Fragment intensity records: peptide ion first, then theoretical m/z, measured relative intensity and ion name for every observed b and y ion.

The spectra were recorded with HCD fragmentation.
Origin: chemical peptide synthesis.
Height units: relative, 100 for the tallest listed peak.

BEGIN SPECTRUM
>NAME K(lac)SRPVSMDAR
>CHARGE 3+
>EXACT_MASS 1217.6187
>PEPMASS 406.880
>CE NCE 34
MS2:
175.119 (rel. 24) <y1>
222.632 (rel. 5) <b3(2+)>
246.156 (rel. 100) <y2>
246.615 (rel. 1) <y4(2+)>
271.158 (rel. 3) <b4(2+)>
288.155 (rel. 2) <b2>
320.692 (rel. 1) <b5(2+)>
361.183 (rel. 19) <y3>
364.208 (rel. 1) <b6(2+)>
388.192 (rel. 1) <y7(2+)>
444.257 (rel. 39) <b3>
466.243 (rel. 3) <y8(2+)>
492.223 (rel. 9) <y4>
509.759 (rel. 21) <y9(2+)>
541.309 (rel. 1) <b4>
579.255 (rel. 25) <y5>
640.378 (rel. 7) <b5>
678.324 (rel. 3) <y6>
727.410 (rel. 9) <b6>
775.377 (rel. 12) <y7>
END SPECTRUM

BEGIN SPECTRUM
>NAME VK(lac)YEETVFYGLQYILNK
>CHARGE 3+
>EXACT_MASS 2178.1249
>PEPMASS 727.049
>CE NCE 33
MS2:
147.113 (rel. 64) <y1>
244.166 (rel. 27) <y4(2+)>
261.156 (rel. 83) <y2>
300.192 (rel. 54) <b2>
374.240 (rel. 42) <y3>
487.324 (rel. 23) <y4>
650.387 (rel. 52) <y5>
778.446 (rel. 33) <y6>
822.388 (rel. 21) <b6>
891.530 (rel. 17) <y7>
903.453 (rel. 44) <b14(2+)>
921.456 (rel. 35) <b7>
948.551 (rel. 100) <y8>
1111.615 (rel. 43) <y9>
1258.683 (rel. 18) <y10>
END SPECTRUM

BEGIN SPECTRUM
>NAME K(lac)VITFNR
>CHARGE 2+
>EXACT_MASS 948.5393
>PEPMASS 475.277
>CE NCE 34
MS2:
175.119 (rel. 28) <y1>
289.162 (rel. 3) <y2>
300.192 (rel. 15) <b2>
388.221 (rel. 1) <b6(2+)>
413.276 (rel. 3) <b3>
436.230 (rel. 8) <y3>
537.278 (rel. 36) <y4>
650.362 (rel. 100) <y5>
749.430 (rel. 26) <y6>
END SPECTRUM

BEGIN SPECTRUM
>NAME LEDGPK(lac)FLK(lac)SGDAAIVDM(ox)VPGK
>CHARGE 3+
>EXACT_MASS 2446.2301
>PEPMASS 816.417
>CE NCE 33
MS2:
147.113 (rel. 29) <y1>
204.134 (rel. 14) <y2>
243.134 (rel. 27) <b2>
301.187 (rel. 100) <y3>
400.255 (rel. 8) <y4>
547.291 (rel. 11) <y5>
662.318 (rel. 28) <y6>
712.351 (rel. 20) <b6>
738.374 (rel. 23) <y14(2+)>
761.386 (rel. 56) <y7>
794.916 (rel. 9) <y15(2+)>
859.420 (rel. 21) <b7>
874.470 (rel. 18) <y8>
945.507 (rel. 12) <y9>
972.504 (rel. 15) <b8>
1172.620 (rel. 11) <b9>
1275.625 (rel. 15) <y13>
1573.774 (rel. 12) <b14>
END SPECTRUM

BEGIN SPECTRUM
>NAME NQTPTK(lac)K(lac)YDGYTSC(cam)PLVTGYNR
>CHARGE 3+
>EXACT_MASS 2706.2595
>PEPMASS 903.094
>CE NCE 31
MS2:
175.119 (rel. 10) <y1>
243.109 (rel. 41) <b2>
289.162 (rel. 9) <y2>
344.156 (rel. 25) <b3>
441.209 (rel. 1) <b4>
452.225 (rel. 5) <y3>
460.253 (rel. 18) <y8(2+)>
471.748 (rel. 4) <b7(2+)>
509.247 (rel. 24) <y4>
542.257 (rel. 4) <b5>
553.280 (rel. 2) <b8(2+)>
583.785 (rel. 2) <y10(2+)>
610.294 (rel. 65) <y5>
610.793 (rel. 1) <b9(2+)>
639.304 (rel. 2) <b10(2+)>
709.363 (rel. 32) <y6>
720.836 (rel. 1) <b11(2+)>
742.373 (rel. 11) <b6>
771.360 (rel. 2) <b12(2+)>
801.865 (rel. 1) <y14(2+)>
822.447 (rel. 11) <y7>
919.500 (rel. 100) <y8>
942.489 (rel. 8) <b7>
1079.530 (rel. 1) <y9>
1100.017 (rel. 2) <b18(2+)>
1105.552 (rel. 2) <b8>
1210.060 (rel. 4) <b20(2+)>
1220.579 (rel. 2) <b9>
1277.601 (rel. 6) <b10>
1297.116 (rel. 8) <y21(2+)>
1440.664 (rel. 4) <b11>
1487.695 (rel. 2) <y13>
1541.712 (rel. 1) <b12>
1628.744 (rel. 1) <b13>
END SPECTRUM